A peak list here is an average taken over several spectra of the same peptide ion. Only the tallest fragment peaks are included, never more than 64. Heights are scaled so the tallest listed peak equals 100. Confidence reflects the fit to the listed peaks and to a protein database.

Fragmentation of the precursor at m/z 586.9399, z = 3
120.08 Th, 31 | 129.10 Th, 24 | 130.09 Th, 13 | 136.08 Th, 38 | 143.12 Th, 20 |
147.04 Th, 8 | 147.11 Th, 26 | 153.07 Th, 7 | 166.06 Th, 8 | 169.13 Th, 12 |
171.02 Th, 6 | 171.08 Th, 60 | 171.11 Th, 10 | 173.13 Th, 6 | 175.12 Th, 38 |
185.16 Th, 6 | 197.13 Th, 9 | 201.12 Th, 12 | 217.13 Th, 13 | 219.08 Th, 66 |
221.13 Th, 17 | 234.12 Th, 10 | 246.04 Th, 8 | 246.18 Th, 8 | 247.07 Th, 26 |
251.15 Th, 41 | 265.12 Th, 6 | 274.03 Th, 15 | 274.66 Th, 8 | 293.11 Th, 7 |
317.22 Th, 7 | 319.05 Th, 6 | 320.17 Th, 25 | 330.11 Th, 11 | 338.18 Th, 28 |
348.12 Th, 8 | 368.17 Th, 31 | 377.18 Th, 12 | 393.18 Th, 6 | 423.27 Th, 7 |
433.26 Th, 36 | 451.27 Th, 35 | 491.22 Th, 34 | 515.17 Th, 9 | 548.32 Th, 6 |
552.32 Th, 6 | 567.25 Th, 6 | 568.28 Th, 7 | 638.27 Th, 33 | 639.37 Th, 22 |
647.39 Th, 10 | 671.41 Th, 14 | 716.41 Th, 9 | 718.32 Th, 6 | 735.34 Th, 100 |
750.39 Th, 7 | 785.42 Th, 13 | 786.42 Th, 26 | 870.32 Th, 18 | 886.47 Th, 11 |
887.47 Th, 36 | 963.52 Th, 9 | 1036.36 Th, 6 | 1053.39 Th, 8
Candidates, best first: {"LHSIPVC[+57.0215]NCPFNSDR": "99%"}
Mods: carbamidomethylation on C7; Bond coverage: 8 of 14
Matched peaks: imm F 120.08; PV-CO internal 169.13; SI-CO internal 173.13; y1 175.12; PV internal 197.13; SI internal 201.12; b4-H2O²⁺ 217.13; b2 251.15; b5²⁺ 274.66; b3-H2O 320.17; b3 338.18; y6²⁺ 368.17; y3 377.18; a4 423.27; b4-H2O 433.26; b4 451.27; y4 491.22; b5 548.32; y6-NH3 718.32; y6 735.34

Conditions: The sample was obtained from Escherichia coli. For these spectra the fragmentation method was HCD.